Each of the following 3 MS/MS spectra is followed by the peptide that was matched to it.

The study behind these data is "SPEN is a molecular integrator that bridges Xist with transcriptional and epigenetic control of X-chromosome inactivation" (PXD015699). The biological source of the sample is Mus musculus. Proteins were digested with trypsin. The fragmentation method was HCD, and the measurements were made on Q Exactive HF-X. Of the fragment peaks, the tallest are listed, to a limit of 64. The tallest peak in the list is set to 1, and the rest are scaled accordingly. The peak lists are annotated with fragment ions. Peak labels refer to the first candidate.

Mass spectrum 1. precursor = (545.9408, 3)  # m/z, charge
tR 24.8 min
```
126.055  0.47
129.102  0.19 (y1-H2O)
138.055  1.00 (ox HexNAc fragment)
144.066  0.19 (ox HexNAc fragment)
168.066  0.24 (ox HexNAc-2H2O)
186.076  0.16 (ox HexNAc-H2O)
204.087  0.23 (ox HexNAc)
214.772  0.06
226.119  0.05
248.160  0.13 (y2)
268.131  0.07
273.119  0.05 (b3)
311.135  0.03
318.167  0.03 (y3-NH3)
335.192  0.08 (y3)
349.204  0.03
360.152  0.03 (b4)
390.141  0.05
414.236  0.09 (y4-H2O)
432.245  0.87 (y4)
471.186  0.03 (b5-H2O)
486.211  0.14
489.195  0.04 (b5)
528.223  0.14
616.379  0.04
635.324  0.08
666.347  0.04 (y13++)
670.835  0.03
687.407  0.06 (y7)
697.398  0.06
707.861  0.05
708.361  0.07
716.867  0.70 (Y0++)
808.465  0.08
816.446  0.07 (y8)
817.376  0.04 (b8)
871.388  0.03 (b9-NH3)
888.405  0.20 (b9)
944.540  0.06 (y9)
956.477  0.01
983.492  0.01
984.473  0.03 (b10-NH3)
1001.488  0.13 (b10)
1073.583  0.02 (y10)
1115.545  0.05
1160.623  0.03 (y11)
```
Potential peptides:
1. TGNSEKEAALPSTK, carrying O-linked sugar of composition HexNAc1 (+203.079 Da) at an undetermined site: highly likely

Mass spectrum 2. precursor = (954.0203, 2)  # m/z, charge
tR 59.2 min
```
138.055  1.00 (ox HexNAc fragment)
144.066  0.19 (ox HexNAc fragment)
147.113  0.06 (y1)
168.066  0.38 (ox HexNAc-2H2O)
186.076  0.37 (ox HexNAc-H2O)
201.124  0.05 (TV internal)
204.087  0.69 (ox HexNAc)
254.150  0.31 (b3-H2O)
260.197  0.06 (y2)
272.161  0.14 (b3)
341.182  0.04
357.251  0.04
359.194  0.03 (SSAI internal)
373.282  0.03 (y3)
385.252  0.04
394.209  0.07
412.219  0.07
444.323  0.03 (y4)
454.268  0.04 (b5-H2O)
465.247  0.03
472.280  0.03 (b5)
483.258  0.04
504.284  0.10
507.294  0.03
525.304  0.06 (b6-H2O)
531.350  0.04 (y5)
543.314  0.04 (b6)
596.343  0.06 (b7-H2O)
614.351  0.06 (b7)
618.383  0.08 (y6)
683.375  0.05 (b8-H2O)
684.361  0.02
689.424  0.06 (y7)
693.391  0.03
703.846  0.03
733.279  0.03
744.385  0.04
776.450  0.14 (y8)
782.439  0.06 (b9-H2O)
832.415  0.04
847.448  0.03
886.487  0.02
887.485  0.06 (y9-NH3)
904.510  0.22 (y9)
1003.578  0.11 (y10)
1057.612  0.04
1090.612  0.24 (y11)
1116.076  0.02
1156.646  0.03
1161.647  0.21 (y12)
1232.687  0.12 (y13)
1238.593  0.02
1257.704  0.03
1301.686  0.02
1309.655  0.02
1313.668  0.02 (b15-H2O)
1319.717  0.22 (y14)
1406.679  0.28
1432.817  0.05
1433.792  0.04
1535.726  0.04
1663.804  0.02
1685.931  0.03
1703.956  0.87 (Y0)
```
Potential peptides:
1. ATVISAASVQSASSAIIK and O-linked sugar of composition HexNAc1 (+203.079 Da), position not fixed by the fragments: highly likely

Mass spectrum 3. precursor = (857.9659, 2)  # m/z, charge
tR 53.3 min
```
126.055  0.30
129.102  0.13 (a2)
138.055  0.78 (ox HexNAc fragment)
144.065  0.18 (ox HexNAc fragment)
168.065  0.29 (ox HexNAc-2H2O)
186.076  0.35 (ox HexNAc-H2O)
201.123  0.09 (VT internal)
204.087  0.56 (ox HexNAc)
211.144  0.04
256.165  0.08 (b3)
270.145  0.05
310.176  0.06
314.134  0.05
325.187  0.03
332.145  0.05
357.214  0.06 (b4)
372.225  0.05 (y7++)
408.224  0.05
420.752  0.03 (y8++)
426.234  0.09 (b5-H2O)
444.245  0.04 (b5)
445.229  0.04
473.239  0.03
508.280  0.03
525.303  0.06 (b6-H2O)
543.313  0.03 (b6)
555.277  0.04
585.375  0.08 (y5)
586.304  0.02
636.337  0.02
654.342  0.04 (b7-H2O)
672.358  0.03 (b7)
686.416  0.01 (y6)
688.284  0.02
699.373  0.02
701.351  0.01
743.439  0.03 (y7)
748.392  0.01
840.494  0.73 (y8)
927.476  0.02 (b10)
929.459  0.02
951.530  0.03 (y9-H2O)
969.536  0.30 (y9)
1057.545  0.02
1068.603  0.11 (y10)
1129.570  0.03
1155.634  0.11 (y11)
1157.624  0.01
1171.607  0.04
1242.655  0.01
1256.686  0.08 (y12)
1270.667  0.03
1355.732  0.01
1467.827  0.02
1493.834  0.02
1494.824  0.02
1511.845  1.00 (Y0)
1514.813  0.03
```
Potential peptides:
1. GVVTSVEPGTPTVLR plus O-linked sugar of composition HexNAc1 (+203.079 Da), site not determined: highly likely